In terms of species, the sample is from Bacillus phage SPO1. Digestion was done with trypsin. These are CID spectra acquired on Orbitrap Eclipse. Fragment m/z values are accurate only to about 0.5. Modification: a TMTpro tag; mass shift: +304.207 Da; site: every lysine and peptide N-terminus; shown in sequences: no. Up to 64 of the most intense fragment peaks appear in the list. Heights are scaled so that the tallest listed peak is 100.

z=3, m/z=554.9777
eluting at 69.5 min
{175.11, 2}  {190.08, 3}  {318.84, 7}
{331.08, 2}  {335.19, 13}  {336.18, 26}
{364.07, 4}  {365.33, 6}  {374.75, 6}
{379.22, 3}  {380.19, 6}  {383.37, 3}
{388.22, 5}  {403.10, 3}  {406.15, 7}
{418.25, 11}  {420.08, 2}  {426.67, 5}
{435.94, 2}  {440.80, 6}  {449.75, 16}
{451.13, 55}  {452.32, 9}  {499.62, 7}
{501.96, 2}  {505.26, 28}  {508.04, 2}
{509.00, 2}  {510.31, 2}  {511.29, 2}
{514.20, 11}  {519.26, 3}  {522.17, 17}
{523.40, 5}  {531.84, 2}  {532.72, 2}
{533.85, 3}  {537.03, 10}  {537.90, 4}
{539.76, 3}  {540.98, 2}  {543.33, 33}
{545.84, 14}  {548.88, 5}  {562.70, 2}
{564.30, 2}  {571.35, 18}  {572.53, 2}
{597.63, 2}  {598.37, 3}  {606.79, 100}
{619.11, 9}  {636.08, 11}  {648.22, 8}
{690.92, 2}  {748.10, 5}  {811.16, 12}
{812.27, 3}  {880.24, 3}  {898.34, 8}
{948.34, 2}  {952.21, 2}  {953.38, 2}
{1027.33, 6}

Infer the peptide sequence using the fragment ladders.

The uncharged mass of the precursor at m/z 554.9777 (3+) is 1661.911 Da.

b series, N-terminal residue first, counted from a proton (1.007):
b1 406.15: +405.14 = T with the terminal +304.21
b2 519.26: +113.11 = L/I
b3 648.22: +128.96 = E
b4 811.16: +162.94 = Y
b5 898.34: +87.18 = S
b6 1027.33: +128.99 = E
Subtract the last b ion from the whole peptide (MH+, less water): 617.58 = an unread stretch

Sequence with mass gaps: TLEYSE[617.58 Da]. I and L are not distinguished.

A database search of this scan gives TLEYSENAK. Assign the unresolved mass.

- NAK[TMTpro]: calculated 617.382, observed 617.58
The whole peptide comes to 1661.912 Da, against 1661.911 measured.

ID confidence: 0.99
Identified fragments:
406.15	b1
426.67	y5 2+
449.75	b5 2+
451.13	y1
452.32	y1 13C
505.26	b6-H2O 2+ or y2-NH3
508.04	y6 2+
514.20	b6 2+
519.26	b2
522.17	y2
571.35	b7 2+
597.63	b8-H2O 2+
606.79	b8 2+
648.22	b3
811.16	b4
812.27	b4 13C
898.34	b5
1027.33	b6